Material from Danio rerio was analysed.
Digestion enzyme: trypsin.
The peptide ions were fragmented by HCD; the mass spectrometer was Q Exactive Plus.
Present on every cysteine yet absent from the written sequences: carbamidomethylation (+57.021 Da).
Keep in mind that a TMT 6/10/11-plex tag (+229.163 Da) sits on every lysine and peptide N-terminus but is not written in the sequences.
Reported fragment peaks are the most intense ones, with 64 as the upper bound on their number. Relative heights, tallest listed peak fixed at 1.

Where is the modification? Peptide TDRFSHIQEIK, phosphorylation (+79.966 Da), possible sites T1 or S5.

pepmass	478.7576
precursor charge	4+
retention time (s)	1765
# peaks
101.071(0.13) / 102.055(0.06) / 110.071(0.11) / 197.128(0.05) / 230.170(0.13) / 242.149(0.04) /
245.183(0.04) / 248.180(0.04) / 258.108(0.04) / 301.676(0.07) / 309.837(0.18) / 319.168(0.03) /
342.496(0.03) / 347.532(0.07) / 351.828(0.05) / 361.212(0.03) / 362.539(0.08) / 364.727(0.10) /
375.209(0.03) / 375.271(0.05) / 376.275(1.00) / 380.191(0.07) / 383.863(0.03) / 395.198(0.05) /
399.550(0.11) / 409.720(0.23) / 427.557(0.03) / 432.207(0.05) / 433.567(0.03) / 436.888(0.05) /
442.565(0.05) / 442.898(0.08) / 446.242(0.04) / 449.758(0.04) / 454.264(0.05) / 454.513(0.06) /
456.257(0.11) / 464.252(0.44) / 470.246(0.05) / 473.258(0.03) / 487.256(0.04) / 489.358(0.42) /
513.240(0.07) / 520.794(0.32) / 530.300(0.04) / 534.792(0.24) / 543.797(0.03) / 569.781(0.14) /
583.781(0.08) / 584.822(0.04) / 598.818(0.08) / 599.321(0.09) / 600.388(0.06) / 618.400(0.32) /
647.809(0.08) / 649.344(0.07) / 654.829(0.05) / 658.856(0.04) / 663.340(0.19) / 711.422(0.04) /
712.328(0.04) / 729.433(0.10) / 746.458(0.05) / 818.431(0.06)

S5 is the site: TDRFS[Phospho]HIQEIK. The evidence from b3++ at 301.676, b4++ at 375.209 and b2 at 446.242 fits S5 and not T1.

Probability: 0.99
Peak identities:
ion	m/z
imm. Q	101.071
imm. E	102.055
imm. H	110.071
tag ion	230.170
int. IQ	242.149
y2++	245.183
int. QE	258.108
b3++	301.676
b6+++	351.828
y4-H2O++	364.727
b4++	375.209
y1	376.275
b5-H3PO4++	409.720
b8+++	432.207
b2	446.242
prec-H3PO4++++	454.264
prec-H3PO4++++ iso1	454.513
y2	489.358
b7-H3PO4++	534.792
b7++	583.781
b8-H3PO4++	598.818
b8-H3PO4++ iso1	599.321
y3-H2O	600.388
y3	618.400
b8++	647.809
b9-H3PO4++	663.340
b9++	712.328
y4-NH3	729.433
y4	746.458
b5-H3PO4	818.431